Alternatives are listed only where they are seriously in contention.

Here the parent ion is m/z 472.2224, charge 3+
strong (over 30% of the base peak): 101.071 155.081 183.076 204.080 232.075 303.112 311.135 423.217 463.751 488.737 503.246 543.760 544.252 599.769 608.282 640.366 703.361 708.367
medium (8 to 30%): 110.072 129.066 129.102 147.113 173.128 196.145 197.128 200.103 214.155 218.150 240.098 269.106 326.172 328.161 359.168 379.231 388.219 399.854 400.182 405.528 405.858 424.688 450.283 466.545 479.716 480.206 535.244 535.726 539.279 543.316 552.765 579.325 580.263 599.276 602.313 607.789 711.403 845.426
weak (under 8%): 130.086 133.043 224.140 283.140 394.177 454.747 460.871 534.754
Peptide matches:
- (pyro)-QAQQMHEEFRK (99%)
Modified residues: cyclisation to pyroglutamate on the N-terminus; Elemental formula: C60H91N19O19S; Theoretical neutral mass: 1413.6459 Da; Mass error: -0.4 ppm; Matched intensity: 52%; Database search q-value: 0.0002; From protein: Putative transmembrane protein (BN1205_095330, B6K8J1); Residues: 3652-3662; Protein's organism: Toxoplasma gondii; Measured neutral mass: 1413.645 Da; Stretches of unproven order: Q1-A2, F9-R10
Peak annotations: imm(Q) (101.07) | imm(H) (110.07) | y1-H2O (129.10) | y1-NH3 (130.09) | y1 (147.11) | a2 (155.08) | b2 (183.08) | int. AQ (200.10) | int. MH (269.11) | a3 (283.14) | b3 (311.14) | int. AQQ (328.16) | y6++ (423.22) | y3 (450.28) | p-NH3+++ (466.55) | y7++ (488.74) | y8-H2O++ (543.76) | y8-NH3++ (544.25) | y8++ (552.77) | y4 (579.33) | y9-H2O++ (607.79) | y9-NH3++ (608.28) | y5 (708.37) | y6 (845.43)
Likely co-fragmented peptide: C(cam)AAPPLDAK/2 at m/z 471.74, with y2 (218.15) | b2 (232.08) | b3 (303.11) | y5 (543.32) | y6 (640.37) | y7 (711.40)

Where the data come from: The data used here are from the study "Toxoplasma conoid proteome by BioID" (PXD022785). The sample derives from Toxoplasma gondii RH. Sample conditions: strain: RH Δku80 TATi; material: tachyzoites; treatment: biotin; dose: 150 µM; time: 24 h; medium: ED1 medium in human foreskin fibroblasts; extract: streptavidin pulldown. Digested with trypsin. The measurements were made on Q Exactive.